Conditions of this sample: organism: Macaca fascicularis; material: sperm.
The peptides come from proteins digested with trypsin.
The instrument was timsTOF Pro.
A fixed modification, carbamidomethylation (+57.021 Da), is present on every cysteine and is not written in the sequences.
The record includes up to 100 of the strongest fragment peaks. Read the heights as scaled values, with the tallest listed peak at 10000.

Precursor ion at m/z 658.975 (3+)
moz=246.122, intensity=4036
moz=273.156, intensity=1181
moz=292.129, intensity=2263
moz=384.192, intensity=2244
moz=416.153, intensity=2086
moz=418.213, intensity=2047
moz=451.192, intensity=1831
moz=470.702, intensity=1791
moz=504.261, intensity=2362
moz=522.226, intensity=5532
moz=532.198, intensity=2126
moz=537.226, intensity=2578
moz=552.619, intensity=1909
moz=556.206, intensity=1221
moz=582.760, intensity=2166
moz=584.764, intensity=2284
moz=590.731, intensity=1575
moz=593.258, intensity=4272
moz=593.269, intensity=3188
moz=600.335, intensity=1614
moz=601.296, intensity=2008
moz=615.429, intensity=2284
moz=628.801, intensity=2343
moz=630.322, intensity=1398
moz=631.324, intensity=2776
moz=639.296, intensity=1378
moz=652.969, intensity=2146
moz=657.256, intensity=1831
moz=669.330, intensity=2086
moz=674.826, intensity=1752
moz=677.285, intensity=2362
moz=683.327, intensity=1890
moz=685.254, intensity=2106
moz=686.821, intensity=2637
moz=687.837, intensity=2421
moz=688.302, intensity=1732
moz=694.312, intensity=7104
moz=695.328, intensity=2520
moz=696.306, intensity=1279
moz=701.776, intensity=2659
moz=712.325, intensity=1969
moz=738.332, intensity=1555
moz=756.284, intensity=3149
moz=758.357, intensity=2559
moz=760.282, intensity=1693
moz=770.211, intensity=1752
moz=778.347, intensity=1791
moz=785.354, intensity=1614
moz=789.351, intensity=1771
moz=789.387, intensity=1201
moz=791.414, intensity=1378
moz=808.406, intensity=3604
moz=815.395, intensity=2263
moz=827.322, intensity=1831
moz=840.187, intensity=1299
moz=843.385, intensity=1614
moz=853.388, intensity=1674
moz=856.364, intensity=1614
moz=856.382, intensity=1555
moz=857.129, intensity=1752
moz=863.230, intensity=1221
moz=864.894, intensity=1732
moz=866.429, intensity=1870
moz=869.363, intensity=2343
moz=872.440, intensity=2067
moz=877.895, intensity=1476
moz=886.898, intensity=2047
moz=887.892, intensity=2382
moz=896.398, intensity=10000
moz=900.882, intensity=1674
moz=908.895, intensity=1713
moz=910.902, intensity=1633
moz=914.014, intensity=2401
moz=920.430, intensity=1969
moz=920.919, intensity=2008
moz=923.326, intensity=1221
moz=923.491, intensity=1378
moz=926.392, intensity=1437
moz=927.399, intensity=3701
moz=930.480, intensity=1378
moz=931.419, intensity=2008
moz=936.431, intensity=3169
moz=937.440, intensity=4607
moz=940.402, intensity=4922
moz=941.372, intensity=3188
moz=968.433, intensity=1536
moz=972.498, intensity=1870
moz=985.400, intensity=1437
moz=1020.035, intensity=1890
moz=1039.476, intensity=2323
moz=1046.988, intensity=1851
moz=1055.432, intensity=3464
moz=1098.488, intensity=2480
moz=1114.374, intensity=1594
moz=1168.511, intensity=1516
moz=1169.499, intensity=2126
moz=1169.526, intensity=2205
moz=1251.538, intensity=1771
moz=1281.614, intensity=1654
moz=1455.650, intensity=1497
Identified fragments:
451.192,y3
470.702,b9^2
522.226,y4
584.764,b11^2
593.269,y5
652.969,precursor-18^3
677.285,y6-17
686.821,y12^2
694.312,y6
789.387,y7-18
843.385,y15-18^2
869.363,b8
872.440,y8-64
886.898,y16-18^2
931.419,y17^2
936.431,y8
940.402,b9
1039.476,b10
1168.511,b11
1281.614,b12
Likeliest peptide: IASEMAHEAVELTAAEM(ox)R
Certainty: 99%
PTMs: oxidation on M17; Chemical formula: C81H135N23O30S2; Calculated mass: 1973.9187 Da; Cleavages seen: 10 of 17; Measured neutral mass: 1973.903 Da